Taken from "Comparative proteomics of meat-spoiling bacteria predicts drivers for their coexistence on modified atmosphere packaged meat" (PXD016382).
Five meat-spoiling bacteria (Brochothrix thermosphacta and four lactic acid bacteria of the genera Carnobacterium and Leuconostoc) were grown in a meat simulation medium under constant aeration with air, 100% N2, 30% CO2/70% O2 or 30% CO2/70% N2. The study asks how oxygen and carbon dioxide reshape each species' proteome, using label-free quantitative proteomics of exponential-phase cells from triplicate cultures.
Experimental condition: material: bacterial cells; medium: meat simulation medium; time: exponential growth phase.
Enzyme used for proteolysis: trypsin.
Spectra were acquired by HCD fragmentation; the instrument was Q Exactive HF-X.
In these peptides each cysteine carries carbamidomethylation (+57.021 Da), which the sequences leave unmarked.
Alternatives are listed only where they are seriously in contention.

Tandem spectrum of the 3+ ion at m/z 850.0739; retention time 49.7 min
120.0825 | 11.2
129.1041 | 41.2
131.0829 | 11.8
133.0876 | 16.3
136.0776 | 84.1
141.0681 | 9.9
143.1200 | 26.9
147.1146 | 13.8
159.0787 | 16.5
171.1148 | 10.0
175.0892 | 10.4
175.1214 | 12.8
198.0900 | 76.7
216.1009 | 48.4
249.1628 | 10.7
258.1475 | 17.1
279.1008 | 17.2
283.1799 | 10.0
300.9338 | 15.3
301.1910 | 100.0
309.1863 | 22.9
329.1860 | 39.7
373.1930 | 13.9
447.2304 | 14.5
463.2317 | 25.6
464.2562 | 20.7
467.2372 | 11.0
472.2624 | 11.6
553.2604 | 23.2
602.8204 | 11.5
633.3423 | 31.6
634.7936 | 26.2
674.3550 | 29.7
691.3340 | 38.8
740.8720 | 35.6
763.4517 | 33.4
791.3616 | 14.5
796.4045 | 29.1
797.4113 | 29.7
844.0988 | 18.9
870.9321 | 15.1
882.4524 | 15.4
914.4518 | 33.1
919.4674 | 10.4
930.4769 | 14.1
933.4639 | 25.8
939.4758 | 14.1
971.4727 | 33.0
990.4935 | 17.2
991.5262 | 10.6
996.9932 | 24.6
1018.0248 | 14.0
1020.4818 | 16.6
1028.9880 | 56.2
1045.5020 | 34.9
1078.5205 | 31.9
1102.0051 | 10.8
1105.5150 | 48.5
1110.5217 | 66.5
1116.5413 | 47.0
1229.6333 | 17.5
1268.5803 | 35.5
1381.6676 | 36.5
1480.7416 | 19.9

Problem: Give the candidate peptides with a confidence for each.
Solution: ASGLYDNSM[+15.9949]IVLYGDHYGISNSR [firm]

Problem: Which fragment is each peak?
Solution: y1 = 175.1214; y4 = 463.2317; y6 = 633.3423; y7 = 796.4045; y8 = 933.4639; y8^2 = 467.2372; y10 = 1105.5150; y10^2 = 553.2604; y11 = 1268.5803; y11^2 = 634.7936; y12 = 1381.6676; y12^2 = 691.3340; y13 = 1480.7416; y13^2 = 740.8720; y14^2 = 797.4113; y15^2 = 870.9321; y16^2 = 914.4518; y17^2 = 971.4727; y18^2 = 1028.9880; y19^2 = 1110.5217; b2 = 159.0787; b3 = 216.1009; b4 = 329.1860; y16-CH4SO^2 = 882.4524; y17-CH4SO^2 = 939.4758; y18-CH4SO^2 = 996.9932; y18-NH3^2 = 1020.4818; y19-CH4SO^2 = 1078.5205; y19-NH3^2 = 1102.0051; b2-H2O = 141.0681; b3-H2O = 198.0900; a2 = 131.0829; a4 = 301.1910; GL-CO internal = 143.1200; GL internal = 171.1148; SGL internal = 258.1475; YD internal = 279.1008; SM[+15.9949]IV internal = 447.2304; Imm-Y = 136.0776

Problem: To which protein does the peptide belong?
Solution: LTA synthase family protein (RAK27_01145, A0AAW9K4K4, Carnobacterium maltaromaticum), residues 472 to 494.